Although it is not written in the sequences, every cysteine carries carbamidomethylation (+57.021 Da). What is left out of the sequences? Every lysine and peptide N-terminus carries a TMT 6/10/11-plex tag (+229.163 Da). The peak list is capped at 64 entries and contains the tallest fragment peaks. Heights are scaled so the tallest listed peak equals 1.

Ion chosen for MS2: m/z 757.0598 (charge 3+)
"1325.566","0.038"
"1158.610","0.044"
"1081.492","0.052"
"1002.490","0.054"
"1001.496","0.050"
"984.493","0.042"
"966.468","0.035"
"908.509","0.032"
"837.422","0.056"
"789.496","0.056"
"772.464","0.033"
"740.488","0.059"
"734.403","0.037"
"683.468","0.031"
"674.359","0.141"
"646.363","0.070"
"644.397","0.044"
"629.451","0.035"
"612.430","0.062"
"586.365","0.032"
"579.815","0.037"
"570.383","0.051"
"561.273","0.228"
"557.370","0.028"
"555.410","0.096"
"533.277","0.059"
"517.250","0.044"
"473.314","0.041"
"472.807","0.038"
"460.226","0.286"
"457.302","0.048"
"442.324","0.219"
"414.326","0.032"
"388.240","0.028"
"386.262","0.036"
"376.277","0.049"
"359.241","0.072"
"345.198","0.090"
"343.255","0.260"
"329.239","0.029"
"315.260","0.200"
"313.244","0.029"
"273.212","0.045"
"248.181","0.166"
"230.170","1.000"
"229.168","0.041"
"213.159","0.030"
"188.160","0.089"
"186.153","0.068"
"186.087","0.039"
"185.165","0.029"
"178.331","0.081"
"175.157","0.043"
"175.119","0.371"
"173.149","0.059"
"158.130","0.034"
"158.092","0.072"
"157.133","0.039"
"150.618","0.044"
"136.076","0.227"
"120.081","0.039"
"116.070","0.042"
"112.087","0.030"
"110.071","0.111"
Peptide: DDTIYEDEDVKEAIR, probability 0.99
Mods: only the fixed ones; Chemical formula: C92[13C]8H159N21[15N]2O36; Error: +2.1 ppm; Bond coverage: 10 of 14; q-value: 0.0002; From protein: Cytochrome b-c1 complex subunit 7 (UQCRB, P14927); Protein positions: 35-49; Organism: Homo sapiens; Precursor neutral mass: 2268.158 Da
Ions assigned: y(1) at 175.119 | y(3) at 359.241 | y(6)^2 at 472.807 | b(1) at 345.198 | b(2) at 460.226 | b(3) at 561.273 | b(4) at 674.359 | b(5) at 837.422 | b(6) at 966.468 | b(7) at 1081.492 | b(9) at 1325.566 | y(1)-17 at 158.092 | a(3) at 533.277 | a(4) at 646.363 | imm R-17 at 112.087 | imm Y at 136.076 | intact tag at 230.170
Further peaks fit a co-eluting peptide: IVLGQEQDSYGGKFDR (3+, m/z 757.41): b(2) at 442.324 | b(3) at 555.410 | b(4) at 612.430 | b(5) at 740.488 | y(8) at 1158.610

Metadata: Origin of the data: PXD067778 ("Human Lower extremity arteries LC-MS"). Sampled organism(s): Homo sapiens. Lower extremity artery tissue from amputations; proteins digested and TMT6-labelled, pooled, analysed by LC-MS/MS on a TripleTOF 5600 with a 95 min gradient, two repeat injections. Proteins were cut into peptides with trypsin. The mass spectrometer used was TripleTOF 5600, with HCD as the fragmentation method.